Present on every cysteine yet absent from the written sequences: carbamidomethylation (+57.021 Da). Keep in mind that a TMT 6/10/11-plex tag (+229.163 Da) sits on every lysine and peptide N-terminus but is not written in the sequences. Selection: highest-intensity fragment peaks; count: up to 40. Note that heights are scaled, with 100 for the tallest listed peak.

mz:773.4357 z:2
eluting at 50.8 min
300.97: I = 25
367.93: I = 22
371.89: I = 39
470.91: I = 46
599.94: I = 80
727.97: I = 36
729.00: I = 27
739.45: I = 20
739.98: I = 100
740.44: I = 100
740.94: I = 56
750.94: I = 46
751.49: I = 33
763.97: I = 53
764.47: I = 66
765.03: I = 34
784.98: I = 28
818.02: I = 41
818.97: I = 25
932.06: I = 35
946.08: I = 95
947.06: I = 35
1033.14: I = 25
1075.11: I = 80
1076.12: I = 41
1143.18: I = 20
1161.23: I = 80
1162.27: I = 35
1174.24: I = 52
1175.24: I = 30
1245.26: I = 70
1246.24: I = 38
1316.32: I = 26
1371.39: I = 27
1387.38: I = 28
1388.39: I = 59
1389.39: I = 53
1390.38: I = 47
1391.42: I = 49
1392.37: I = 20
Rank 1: AAVEQGFTQPLR - 99%
Molecular formula: C66[13C]4H113N18[15N]O20
Error: +3.5 ppm
Bonds covered: 10 of 11
Organism: Homo sapiens
Measured neutral mass: 1544.857 Da
Cleavage: one end was not made by the enzyme
Residues whose order the peaks leave open: P10-L11
Fragment annotation:
946.08	y8
1075.11	y9
599.94	b4
1161.23	b9
1245.26	y11
763.97	prec-H2O^2
1174.24	y10
470.91	b3
818.02	y7
1076.12	y9 isotope
371.89	b2
1246.24	y11 isotope
727.97	b5
947.06	y8 isotope
1162.27	b9 isotope
932.06	b7
1175.24	y10 isotope
784.98	b6
1371.39	b11
1033.14	b8
300.97	b1
818.97	y7 isotope
367.93	y3-NH3
1143.18	b9-H2O

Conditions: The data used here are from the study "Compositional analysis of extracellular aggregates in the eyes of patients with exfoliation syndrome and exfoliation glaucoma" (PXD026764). Organism(s): Homo sapiens. Sample conditions: material: lens capsule; fraction: 23% acetonitrile elution step. The sample was digested using trypsin. MS2 spectra: CID, acquired on Orbitrap Fusion. The fragment scans are low resolution (about ±0.5 m/z).